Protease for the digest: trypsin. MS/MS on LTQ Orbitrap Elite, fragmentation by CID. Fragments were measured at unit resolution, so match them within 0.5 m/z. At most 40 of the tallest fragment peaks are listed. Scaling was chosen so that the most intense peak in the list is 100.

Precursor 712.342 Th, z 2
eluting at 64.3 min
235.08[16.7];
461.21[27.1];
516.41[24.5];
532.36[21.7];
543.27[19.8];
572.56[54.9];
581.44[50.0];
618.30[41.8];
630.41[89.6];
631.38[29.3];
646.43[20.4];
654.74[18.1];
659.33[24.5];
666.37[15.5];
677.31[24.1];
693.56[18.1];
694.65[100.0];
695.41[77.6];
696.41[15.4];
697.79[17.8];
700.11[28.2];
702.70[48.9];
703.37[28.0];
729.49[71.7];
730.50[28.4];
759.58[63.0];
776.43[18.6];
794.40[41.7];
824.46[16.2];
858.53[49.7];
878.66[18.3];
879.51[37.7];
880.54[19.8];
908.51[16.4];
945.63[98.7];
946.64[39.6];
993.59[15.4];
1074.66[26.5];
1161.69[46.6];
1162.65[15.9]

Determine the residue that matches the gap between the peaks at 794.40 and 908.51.
The residue mass of asparagine (N) is 114.04, which matches the gap of 114.11.

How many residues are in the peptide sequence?
The peptide is 12 residues long.

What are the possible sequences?
DFSESEVNDILR 90%

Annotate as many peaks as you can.
235.08 is a2, 461.21 is b4-H2O, 516.41 is y4, 581.44 is y10^2, 630.41 is y5, 631.38 is y5 M+1, 677.31 is b6-H2O, 703.37 is p-H2O^2, 729.49 is y6, 730.50 is y6 M+1, 776.43 is b7-H2O, 794.40 is b7, 858.53 is y7, 908.51 is b8, 945.63 is y8, 946.64 is y8 M+1, 1074.66 is y9, 1161.69 is y10, 1162.65 is y10 M+1

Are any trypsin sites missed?
Count: 0.

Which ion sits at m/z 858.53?
The ion y7 gives the peak at m/z 858.53; it corresponds to the last 7 residues (EVNDILR), charge 1+.